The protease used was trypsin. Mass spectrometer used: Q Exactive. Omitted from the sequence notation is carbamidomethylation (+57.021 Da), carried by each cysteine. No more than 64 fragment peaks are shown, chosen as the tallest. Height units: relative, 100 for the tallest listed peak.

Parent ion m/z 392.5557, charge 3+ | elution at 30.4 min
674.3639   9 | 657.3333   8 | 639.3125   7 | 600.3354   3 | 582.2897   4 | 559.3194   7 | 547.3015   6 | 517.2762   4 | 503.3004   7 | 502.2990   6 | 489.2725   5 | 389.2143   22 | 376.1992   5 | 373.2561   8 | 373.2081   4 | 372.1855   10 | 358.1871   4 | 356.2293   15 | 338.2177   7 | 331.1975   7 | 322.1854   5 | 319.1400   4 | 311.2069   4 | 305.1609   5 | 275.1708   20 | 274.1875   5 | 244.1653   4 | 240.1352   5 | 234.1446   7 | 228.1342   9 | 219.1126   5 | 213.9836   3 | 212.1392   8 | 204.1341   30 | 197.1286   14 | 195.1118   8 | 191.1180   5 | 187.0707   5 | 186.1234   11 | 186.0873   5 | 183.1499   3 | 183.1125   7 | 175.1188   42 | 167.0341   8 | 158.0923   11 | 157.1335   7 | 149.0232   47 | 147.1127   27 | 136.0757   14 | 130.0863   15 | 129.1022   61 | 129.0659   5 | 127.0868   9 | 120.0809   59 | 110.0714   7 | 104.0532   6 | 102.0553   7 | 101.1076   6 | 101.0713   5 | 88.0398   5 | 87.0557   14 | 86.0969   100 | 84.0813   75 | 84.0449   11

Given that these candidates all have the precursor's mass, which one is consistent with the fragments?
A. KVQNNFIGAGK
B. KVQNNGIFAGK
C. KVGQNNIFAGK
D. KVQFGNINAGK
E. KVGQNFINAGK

Candidate D. Ion types: b and y; matched: 4 for A, 4 for B, 3 for C, 9 for D and 7 for E.

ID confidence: confident, 99%
Interpreted peaks:
y1	147.11
y2	204.13
y3	275.17
y4	389.21
y4²⁺	195.11
y5	502.30
b3	356.23
b4	503.30
b6	674.36
y1-H2O	129.10
y1-NH3	130.09
y2-H2O	186.12
y4-NH3	372.19
b3-H2O	338.22
b6-NH3	657.33
a1	101.11
int. AG	129.07
int. NA-CO	158.09
int. NA	186.09
int. VQ	228.13
int. FGN	319.14
Imm-Q-NH3	84.04
Imm-K-NH3	84.08
Imm-L/I	86.10
Imm-N	87.06
Imm-Q	101.07
Imm-F	120.08